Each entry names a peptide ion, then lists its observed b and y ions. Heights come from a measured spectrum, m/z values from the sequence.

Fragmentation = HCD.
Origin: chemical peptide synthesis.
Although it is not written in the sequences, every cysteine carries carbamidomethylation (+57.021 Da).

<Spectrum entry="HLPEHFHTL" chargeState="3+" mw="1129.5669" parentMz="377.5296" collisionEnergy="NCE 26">
<peak_mz>132.102 233.150 251.150 307.656 327.672 348.203 370.208 381.190 392.193 440.719 449.720 477.246 497.261 500.243 517.277 614.305 654.336 761.373 783.378 880.431</peak_mz>
<ab>278 248 999 162 69 16 77 72 6 195 374 309 61 147 78 80 58 242 16 28</ab>
<label>"y1" "y2" "b2" "b5²⁺" "y5²⁺" "b3" "y3" "b6²⁺" "y6²⁺" "y7²⁺" "b7²⁺" "b4" "y8²⁺" "b8²⁺" "y4" "b5" "y5" "b6" "y6" "y7"</label>
</Spectrum>

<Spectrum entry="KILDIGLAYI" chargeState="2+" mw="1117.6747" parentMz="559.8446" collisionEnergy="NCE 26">
<peak_mz>132.102 295.165 355.270 366.202 377.247 412.766 470.297 536.308 583.381 640.403 649.392 753.487 824.524 987.587</peak_mz>
<ab>294 447 16 47 46 65 38 17 87 57 16 233 999 465</ab>
<label>"y1" "y2" "b3" "y3" "b7²⁺" "b8²⁺" "b4" "y5" "b5" "b6" "y6" "b7" "b8" "b9"</label>
</Spectrum>

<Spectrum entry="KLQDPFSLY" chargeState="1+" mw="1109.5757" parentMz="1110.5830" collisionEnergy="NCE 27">
<peak_mz>182.081 242.186 295.165 370.245 382.197 485.272 529.266 582.325 626.318 729.393 741.345 816.425 869.404 929.509 982.488</peak_mz>
<ab>5 19 4 96 18 999 11 19 525 195 96 235 49 713 30</ab>
<label>"y1" "b2" "y2" "b3" "y3" "b4" "y4" "b5" "y5" "b6" "y6" "b7" "y7" "b8" "y8"</label>
</Spectrum>

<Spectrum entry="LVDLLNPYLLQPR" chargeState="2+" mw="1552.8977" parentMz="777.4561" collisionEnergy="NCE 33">
<peak_mz>175.119 213.160 272.172 328.187 400.230 441.271 443.761 513.314 789.462 886.515 1000.557 1113.641 1341.753</peak_mz>
<ab>232 210 176 482 101 202 72 123 117 999 607 196 96</ab>
<label>"y1" "b2" "y2" "b3" "y3" "b4" "y7²⁺" "y4" "y6" "y7" "y8" "y9" "y11"</label>
</Spectrum>

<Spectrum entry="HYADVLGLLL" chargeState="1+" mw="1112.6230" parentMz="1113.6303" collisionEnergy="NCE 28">
<peak_mz>245.186 301.130 372.167 487.194 528.376 586.262 699.346 756.367 813.508 869.452 976.571 982.536</peak_mz>
<ab>7 239 83 280 12 531 582 396 8 999 8 835</ab>
<label>"y2" "b2" "b3" "b4" "y5" "b5" "b6" "b7" "y8" "b8" "y9" "b9"</label>
</Spectrum>

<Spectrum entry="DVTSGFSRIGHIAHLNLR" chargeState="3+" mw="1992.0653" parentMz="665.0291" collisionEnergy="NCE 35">
<peak_mz>175.119 215.103 288.203 316.150 326.698 362.217 402.246 418.759 487.288 515.330 515.799 572.341 579.289 635.831 650.391 652.389 671.349 693.907 723.426 739.879 767.442 795.952 836.510 839.468 853.442 889.992 939.526 973.569 1020.511 1030.590 1143.675 1157.570</peak_mz>
<ab>262 516 46 116 166 94 72 55 43 147 26 14 134 19 20 254 30 107 377 13 110 454 100 817 12 999 19 22 57 34 20 36</ab>
<label>"y1" "b2" "y2" "b3" "y5²⁺" "y6²⁺" "y3" "y7²⁺" "y8²⁺" "y4" "y9²⁺" "y10²⁺" "b11²⁺" "b12²⁺" "y11²⁺" "y5" "b13²⁺" "y12²⁺" "y6" "b14²⁺" "y13²⁺" "y14²⁺" "y7" "y15²⁺" "b16²⁺" "y16²⁺" "y17²⁺" "y8" "b10" "y9" "y10" "b11"</label>
</Spectrum>